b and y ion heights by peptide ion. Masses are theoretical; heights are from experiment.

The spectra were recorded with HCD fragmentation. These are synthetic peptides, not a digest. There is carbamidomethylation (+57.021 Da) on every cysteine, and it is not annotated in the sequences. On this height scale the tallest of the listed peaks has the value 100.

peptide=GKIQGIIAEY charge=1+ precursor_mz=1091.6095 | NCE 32
[186.124] 37 [b2]
[299.208] 27 [b3]
[311.124] 3 [y2]
[427.266] 34 [b4]
[484.288] 49 [b5]
[495.245] 5 [y4]
[597.372] 100 [b6]
[710.456] 59 [b7]
[781.493] 31 [b8]
[793.409] 6 [y7]
[910.536] 29 [b9]

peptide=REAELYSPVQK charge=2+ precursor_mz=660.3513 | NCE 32
[147.113] 28 [y1]
[275.171] 39 [y2]
[286.151] 2 [b2]
[357.188] 1 [b3]
[374.240] 4 [y3]
[381.693] 3 [b6(2+)]
[425.209] 14 [b7(2+)]
[471.293] 35 [y4]
[473.735] 5 [b8(2+)]
[486.231] 15 [b4]
[523.269] 3 [b9(2+)]
[558.325] 13 [y5]
[587.299] 1 [b10(2+)]
[599.315] 23 [b5]
[721.388] 3 [y6]
[762.378] 37 [b6]
[834.472] 3 [y7]
[849.410] 100 [b7]
[946.463] 5 [b8]
[963.515] 1 [y8]
[1034.552] 1 [y9]
[1045.531] 80 [b9]
[1163.594] 1 [y10]
[1173.590] 30 [b10]

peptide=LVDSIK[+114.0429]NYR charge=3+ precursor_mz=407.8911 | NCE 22
[175.119] 11 [y1]
[213.160] 40 [b2]
[328.187] 5 [b3]
[338.182] 13 [y2]
[347.685] 43 [y4(2+)]
[404.227] 17 [y5(2+)]
[447.743] 24 [y6(2+)]
[452.225] 42 [y3]
[505.257] 100 [y7(2+)]
[554.791] 57 [y8(2+)]
[694.363] 45 [y4]
[807.447] 7 [y5]
[894.479] 8 [y6]

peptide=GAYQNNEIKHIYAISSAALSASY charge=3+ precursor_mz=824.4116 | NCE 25
[182.081] 21 [y1]
[269.113] 41 [y2]
[292.129] 3 [b3]
[340.150] 5 [y3]
[420.188] 2 [b4]
[427.182] 5 [y4]
[540.266] 2 [y5]
[634.823] 6 [b11(2+)]
[682.341] 5 [y7]
[716.354] 5 [b12(2+)]
[751.873] 7 [b13(2+)]
[808.415] 14 [b14(2+)]
[851.931] 6 [b15(2+)]
[895.447] 11 [b16(2+)]
[930.966] 40 [b17(2+)]
[966.484] 100 [b18(2+)]
[1018.495] 2 [b9]
[1023.026] 26 [b19(2+)]
[1066.542] 14 [b20(2+)]
[1102.061] 7 [b21(2+)]
[1145.577] 3 [b22(2+)]

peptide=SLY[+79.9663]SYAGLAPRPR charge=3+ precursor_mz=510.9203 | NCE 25
[201.123] 14 [b2]
[272.172] 2 [y2]
[383.738] 7 [y7(2+)]
[419.256] 10 [y8(2+)]
[444.153] 5 [b3]
[500.788] 11 [y9(2+)]
[525.326] 5 [y4]
[544.304] 27 [y10(2+)]
[596.363] 5 [y5]
[665.819] 100 [y11(2+)]
[722.361] 2 [y12(2+)]

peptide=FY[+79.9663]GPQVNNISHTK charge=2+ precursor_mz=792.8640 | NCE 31
[147.113] 17 [y1]
[248.160] 16 [y2]
[385.219] 20 [y3]
[391.105] 99 [b2]
[448.127] 48 [b3]
[472.251] 54 [y4]
[569.304] 32 [y10(2+)]
[585.336] 16 [y5]
[597.815] 64 [y11(2+)]
[673.238] 18 [b5]
[699.378] 20 [y6]
[719.330] 25 [y12(2+)]
[772.307] 25 [b6]
[813.421] 100 [y7]
[912.490] 56 [y8]
[1040.548] 9 [y9]
[1113.476] 7 [b9]
[1137.601] 50 [y10]
[1194.623] 84 [y11]

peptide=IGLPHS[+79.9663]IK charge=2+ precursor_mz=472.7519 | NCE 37
[147.113] 55 [y1]
[171.113] 100 [b2]
[260.197] 22 [y2]
[282.631] 10 [y4(2+)]
[284.197] 21 [b3]
[331.157] 51 [y5(2+)]
[427.195] 18 [y3]
[564.254] 13 [y4]
[661.307] 60 [y5]
[831.412] 13 [y7]